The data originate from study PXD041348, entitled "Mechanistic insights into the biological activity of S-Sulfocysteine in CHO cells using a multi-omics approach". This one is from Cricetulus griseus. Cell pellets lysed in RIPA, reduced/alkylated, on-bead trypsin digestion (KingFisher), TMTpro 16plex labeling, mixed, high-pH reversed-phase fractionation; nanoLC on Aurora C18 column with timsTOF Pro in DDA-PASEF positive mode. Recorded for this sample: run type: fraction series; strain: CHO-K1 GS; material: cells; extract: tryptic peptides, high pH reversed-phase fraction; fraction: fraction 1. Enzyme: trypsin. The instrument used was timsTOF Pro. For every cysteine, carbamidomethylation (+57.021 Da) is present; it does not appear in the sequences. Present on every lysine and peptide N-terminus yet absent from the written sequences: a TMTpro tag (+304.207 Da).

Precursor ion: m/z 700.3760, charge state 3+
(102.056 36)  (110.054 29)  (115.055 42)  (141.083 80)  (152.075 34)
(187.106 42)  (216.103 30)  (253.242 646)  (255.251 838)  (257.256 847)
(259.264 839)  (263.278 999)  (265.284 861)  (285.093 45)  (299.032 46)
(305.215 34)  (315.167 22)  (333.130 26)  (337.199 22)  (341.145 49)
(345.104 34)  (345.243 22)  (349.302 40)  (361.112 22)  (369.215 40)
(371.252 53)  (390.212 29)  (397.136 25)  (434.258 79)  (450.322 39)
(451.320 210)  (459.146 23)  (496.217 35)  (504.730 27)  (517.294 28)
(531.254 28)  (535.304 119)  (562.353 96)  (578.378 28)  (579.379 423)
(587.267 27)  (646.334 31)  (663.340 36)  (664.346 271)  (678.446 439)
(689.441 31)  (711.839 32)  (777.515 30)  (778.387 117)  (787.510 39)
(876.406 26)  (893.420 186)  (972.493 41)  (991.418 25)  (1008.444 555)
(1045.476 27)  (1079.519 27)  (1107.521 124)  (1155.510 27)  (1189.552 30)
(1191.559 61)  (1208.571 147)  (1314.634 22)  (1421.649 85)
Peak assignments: y(1) (451.32) | y(2) (579.38) | y(3) (678.45) | y(4) (777.52) | b(1) (434.26) | b(2) (535.30) | b(3) (664.35) | b(4) (778.39) | b(5) (893.42) | b(6) (1008.44) | b(7) (1107.52) | b(8) (1208.57) | y(2)-17 (562.35) | b(2)-18 (517.29) | b(3)-18 (646.33) | b(6)-17 (991.42) | a(7) (1079.52) | internal VTN (315.17) | internal NDD (345.10) | Imm-E (102.06) | whole tag (305.22)
Sequence: ETENDDVTNVVQK
Confidence: firm
PTMs: only the fixed ones
Formula: C76[13C]14H149N19[15N]4O33
Error: +1.1 ppm
Backbone bonds with an ion: 12 of 12
Protein: Importin-8 isoform X7 (Ipo8, A0A9J7GLU1)
Residues: 553-565
Taxon: Cricetulus griseus
Residues whose order the peaks leave open: none